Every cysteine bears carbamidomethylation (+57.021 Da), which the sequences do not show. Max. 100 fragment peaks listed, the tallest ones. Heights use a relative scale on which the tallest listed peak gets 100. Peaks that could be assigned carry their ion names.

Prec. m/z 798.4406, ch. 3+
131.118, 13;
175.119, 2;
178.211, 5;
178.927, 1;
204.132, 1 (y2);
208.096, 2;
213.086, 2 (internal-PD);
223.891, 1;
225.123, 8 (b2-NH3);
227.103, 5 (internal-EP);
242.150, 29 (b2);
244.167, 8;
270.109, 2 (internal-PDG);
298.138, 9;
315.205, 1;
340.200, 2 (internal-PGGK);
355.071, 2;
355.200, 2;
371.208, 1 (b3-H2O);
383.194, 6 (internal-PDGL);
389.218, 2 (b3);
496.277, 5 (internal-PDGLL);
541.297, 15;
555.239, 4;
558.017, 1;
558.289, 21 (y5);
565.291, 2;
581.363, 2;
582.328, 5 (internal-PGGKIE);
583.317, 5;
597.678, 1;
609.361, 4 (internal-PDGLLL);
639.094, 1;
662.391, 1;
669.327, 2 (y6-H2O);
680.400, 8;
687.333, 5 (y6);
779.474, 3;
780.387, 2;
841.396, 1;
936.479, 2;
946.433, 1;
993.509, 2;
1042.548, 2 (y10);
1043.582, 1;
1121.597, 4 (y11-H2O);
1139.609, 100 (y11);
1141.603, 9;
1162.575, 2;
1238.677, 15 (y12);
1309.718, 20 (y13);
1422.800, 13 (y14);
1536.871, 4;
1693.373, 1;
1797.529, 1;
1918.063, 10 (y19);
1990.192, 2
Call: LQFSPDGLLLAVPGGKIEPEQGK
Probability correct: 0.99
Runners-up: none close
Chemical formula: C109H177N27O33
Calculated mass: 2392.3002 Da
Precursor mass error: -0.1 ppm
From protein: Chromatin assembly factor 1 subunit B (LOC113497710, A0A7E5VXY1)
Precursor neutral mass: 2392.300 Da
Residues whose order the peaks leave open: L1-Q2, P5-L9, G14-I17, P19-Q21, G22-K23

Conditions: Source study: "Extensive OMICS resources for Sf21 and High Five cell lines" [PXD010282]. The study's record names Spodoptera frugiperda and Trichoplusia ni. Conditions of this sample: strain: High Five; material: cells; extract: tryptic peptides, high pH reversed-phase prefractionated; method: MaxQuant Andromeda peak list, HCD FTMS. Proteins were subjected to digestion with trypsin. Peaks come from MaxQuant's processed lists, in which most multiply charged fragments are given as 1+.